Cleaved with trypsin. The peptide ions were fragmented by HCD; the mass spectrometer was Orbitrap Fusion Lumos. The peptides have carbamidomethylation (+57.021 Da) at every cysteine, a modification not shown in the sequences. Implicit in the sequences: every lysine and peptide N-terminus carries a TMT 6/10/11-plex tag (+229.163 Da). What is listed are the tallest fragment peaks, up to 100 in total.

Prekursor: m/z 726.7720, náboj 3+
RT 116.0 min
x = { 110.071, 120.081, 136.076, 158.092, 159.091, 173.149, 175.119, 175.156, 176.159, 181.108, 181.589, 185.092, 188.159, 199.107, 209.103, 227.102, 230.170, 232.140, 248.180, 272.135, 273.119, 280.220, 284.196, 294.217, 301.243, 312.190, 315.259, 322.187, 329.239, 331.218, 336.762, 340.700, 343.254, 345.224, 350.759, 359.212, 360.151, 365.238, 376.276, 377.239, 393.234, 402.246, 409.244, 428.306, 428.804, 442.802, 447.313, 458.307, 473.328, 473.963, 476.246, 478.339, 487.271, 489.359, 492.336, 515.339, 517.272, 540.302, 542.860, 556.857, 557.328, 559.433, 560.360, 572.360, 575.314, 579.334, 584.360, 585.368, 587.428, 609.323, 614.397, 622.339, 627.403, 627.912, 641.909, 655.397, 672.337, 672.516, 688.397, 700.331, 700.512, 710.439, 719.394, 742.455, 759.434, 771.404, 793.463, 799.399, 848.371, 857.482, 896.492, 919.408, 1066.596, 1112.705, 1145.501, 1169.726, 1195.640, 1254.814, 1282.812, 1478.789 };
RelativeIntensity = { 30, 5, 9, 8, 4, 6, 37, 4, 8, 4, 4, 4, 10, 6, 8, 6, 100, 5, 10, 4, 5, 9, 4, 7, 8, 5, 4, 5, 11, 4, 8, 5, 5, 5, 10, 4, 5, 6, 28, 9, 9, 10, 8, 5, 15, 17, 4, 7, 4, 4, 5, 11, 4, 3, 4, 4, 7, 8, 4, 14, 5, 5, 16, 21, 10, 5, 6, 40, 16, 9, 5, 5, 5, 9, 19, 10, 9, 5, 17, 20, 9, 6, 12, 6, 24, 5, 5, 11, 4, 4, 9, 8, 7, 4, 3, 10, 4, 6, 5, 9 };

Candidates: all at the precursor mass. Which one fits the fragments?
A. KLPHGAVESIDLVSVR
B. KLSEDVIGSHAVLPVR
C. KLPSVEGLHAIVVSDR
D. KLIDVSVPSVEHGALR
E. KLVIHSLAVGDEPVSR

Answer: C

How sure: secure
Fragment matches: 110.071 (imm. H), 158.092 (y(1)-NH3), 175.119 (y(1)), 230.170 (tag ion), 272.135 (y(2)-H2O), 273.119 (y(2)-NH3), 284.196 (AIV internal), 294.217 (b(1)(2+)), 322.187 (LHA internal), 350.759 (b(2)(2+)), 360.151 (y(3)-NH3), 442.802 (b(4)(2+)), 476.246 (y(4)), 492.336 (b(5)(2+)), 556.857 (b(6)(2+)), 559.433 (a(1)), 575.314 (y(5)), 585.368 (b(7)(2+)), 587.428 (b(1)), 641.909 (b(8)(2+)), 672.516 (a(2)), 688.397 (y(6)), 700.512 (b(2)), 710.439 (b(9)(2+)), 759.434 (y(7)), 896.492 (y(8)), 1066.596 (y(10)), 1112.705 (b(6)), 1169.726 (b(7)), 1195.640 (y(11)), 1254.814 (a(8)), 1282.812 (b(8)), 1478.789 (y(14))